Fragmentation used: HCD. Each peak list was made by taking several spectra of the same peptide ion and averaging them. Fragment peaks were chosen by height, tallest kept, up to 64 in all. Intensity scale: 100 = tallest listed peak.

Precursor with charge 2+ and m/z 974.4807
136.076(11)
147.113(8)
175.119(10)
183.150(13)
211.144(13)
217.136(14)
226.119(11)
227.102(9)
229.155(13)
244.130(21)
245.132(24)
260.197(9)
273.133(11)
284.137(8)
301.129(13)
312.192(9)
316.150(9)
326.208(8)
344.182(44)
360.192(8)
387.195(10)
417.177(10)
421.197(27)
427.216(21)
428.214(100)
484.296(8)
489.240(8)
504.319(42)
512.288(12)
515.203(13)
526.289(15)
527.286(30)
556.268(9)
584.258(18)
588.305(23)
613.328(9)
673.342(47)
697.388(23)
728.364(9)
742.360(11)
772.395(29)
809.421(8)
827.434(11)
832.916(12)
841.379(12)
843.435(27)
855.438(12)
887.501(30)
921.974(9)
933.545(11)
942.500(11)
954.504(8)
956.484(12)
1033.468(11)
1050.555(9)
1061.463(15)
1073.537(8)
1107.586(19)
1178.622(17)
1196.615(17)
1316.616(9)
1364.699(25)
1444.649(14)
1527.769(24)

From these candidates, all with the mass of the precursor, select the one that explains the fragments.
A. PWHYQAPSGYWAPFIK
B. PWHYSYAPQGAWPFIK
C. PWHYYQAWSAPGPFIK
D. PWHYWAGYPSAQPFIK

D; PWHYWAGYPSAQPFIK. How many b and y ions match? 10 for A, 10 for B, 11 for C and 16 for D.

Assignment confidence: high
Explained peaks:
  136.076 imm Y
  147.113 y1
  260.197 y2
  284.137 b2
  421.197 b3
  504.319 y4
  556.268 a4
  584.258 b4
  832.916 y14++
  841.379 b6
  887.501 y8
  1033.468 a8
  1050.555 y9
  1061.463 b8
  1107.586 y10
  1178.622 y11
  1364.699 y12
  1444.649 b12
  1527.769 y13